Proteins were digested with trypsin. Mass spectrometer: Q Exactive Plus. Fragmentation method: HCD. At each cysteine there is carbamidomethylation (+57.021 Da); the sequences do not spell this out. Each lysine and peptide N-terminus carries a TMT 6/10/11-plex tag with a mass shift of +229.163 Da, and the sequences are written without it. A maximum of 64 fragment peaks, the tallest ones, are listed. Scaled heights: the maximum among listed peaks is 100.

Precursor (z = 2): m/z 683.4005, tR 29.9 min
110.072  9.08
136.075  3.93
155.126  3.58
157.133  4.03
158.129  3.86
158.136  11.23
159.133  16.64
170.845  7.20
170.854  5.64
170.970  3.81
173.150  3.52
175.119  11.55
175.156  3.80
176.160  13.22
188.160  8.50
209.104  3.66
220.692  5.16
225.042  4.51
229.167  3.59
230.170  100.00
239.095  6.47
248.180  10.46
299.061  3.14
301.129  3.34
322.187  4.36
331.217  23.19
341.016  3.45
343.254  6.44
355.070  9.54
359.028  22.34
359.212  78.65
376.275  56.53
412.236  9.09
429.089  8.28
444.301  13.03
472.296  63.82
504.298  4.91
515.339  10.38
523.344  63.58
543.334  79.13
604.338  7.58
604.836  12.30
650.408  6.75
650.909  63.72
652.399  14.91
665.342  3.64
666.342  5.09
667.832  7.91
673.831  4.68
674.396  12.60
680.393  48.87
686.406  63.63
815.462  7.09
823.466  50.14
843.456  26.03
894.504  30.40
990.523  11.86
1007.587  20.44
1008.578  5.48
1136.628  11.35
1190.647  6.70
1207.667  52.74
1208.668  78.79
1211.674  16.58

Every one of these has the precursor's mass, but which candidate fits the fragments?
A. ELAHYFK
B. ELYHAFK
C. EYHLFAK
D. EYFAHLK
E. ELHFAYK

Answer: A
For the b and y ions, the match counts are 14 for A, 9 for B, 5 for C, 5 for D and 7 for E.

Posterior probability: 0.99
Peak identities:
mz,ion
376.28,y1
523.34,y2
686.41,y3
823.47,y4
412.24,y4 2+
894.50,y5
1007.59,y6
504.30,y6 2+
359.21,b1
472.30,b2
543.33,b3
680.39,b4
843.46,b5
990.52,b6
331.22,a1
444.30,a2
515.34,a3
652.40,a4
815.46,a5
674.40,parent-H2O 2+
209.10,internal-AH
301.13,internal-HY
322.19,internal-LAH
110.07,imm H
136.08,imm Y
230.17,tag ion